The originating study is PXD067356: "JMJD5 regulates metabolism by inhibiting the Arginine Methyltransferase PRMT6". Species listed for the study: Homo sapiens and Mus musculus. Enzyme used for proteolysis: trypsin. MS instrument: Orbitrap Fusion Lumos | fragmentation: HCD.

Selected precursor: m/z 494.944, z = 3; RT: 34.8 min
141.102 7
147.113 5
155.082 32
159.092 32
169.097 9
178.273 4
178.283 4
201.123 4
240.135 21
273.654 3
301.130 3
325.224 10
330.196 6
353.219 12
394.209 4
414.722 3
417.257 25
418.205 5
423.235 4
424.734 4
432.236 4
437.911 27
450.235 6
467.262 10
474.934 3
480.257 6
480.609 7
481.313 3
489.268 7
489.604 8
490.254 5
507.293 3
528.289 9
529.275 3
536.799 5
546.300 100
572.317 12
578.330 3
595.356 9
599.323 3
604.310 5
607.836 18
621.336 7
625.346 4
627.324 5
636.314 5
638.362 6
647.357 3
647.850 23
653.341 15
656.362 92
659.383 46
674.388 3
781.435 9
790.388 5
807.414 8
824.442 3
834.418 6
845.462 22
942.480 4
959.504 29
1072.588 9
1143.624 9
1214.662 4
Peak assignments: 147.11 = y(1) +K | 417.26 = y(4) +GRG | 546.30 = y(5) +E | 273.65 = y(5)^2 | 659.38 = y(6) +I | 330.20 = y(6)^2 | 845.46 = y(7) +W | 423.24 = y(7)^2 | 959.50 = y(8) +N | 480.26 = y(8)^2 | 1072.59 = y(9) +I | 536.80 = y(9)^2 | 1143.62 = y(10) +A | 572.32 = y(10)^2 | 1214.66 = y(11) +A | 607.84 = y(11)^2 | 656.36 = y(12)^2 +P | 437.91 = y(12)^3 | 638.36 = b(6) | 824.44 = b(7) +W | 528.29 = y(5)-18 | 529.28 = y(5)-17 | 414.72 = y(7)-17^2 | 942.48 = y(8)-17 | 599.32 = y(11)-17^2 | 647.36 = y(12)-18^2 | 647.85 = y(12)-17^2 | 394.21 = b(4)-17 | 507.29 = b(5)-17 | 621.34 = b(6)-17 | 807.41 = b(7)-17 | 489.27 = precursor-17^3 | 141.10 = PA-28 internal | 169.10 = PA internal | 240.14 = PAA internal | 301.13 = NW internal | 353.22 = PAAI internal | 467.26 = PAAIN internal | 653.34 = PAAINW internal | 159.09 = imm. W | 489.60 = precursor-17^3 13C
Sequences that fit:
1. (+43.01)-KPAAINWIEGRGK [fairly high]
Modified residues: carbamylation on the N-terminus | Molecular formula: C66H107N21O18 | Calculated monoisotopic mass: 1481.8103 Da | Intensity explained: 81% | Cleavages seen: 10 of 12 | Neutral mass: 1481.810 Da